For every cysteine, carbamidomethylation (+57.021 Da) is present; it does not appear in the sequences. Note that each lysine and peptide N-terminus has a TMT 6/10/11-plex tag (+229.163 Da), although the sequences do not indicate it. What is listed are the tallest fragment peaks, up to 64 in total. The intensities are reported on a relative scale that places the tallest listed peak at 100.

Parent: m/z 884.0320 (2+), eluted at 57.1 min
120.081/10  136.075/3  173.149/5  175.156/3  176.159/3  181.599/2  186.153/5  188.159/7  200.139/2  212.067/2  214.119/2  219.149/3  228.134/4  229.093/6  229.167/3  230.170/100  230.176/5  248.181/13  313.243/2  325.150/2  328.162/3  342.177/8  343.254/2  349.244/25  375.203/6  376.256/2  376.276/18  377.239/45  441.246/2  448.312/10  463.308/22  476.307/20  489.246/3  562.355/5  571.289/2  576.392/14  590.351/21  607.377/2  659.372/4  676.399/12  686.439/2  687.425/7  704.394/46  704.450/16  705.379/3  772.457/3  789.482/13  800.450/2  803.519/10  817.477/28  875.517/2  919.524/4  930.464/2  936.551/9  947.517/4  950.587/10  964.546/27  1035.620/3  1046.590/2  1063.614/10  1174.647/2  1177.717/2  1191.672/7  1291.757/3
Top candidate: FVNNLFVQLSK [0.99]
PTMs: only the fixed ones; Chemical formula: C78[13C]8H137N17[15N]2O20; Calculated monoisotopic mass: 1766.0496 Da; Explained intensity: 87%; Bond coverage: 10 of 10; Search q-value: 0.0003; Source protein: Rho GTPase-activating protein 5 (Arhgap5, A6HBI5); Taxon: Rattus norvegicus; Neutral mass: 1766.049 Da; Order taken from the database: none
What each peak is: 120.081 = imm. F, 200.139 = internal-NL-28, 214.119 = internal-VN, 228.134 = internal-NL, 229.093 = internal-NN, 230.170 = whole tag, 328.162 = internal-VNN, 342.177 = internal-NNL, 349.244 = a1, 375.203 = internal-NLF, 376.276 = y1, 377.239 = b1, 441.246 = internal-VNNL, 448.312 = a2, 463.308 = y2, 476.307 = b2, 489.246 = internal-NNLF, 562.355 = a3, 576.392 = y3, 590.351 = b3, 676.399 = a4, 686.439 = y4-18, 687.425 = y4-17, 704.394 = b4, 704.450 = y4, 789.482 = a5, 800.450 = b5-17, 803.519 = y5, 817.477 = b5, 875.517 = prec-17^2, 936.551 = a6, 947.517 = b6-17, 950.587 = y6, 964.546 = b6, 1035.620 = a7, 1046.590 = b7-17, 1063.614 = b7, 1174.647 = b8-17, 1177.717 = y8, 1191.672 = b8, 1291.757 = y9

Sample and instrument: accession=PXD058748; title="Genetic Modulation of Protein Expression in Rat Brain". Sampled organism(s): Rattus norvegicus. Sample conditions: material: whole brain. Cleavage enzyme: trypsin. The peptide ions were fragmented by HCD; the mass spectrometer was Orbitrap Fusion.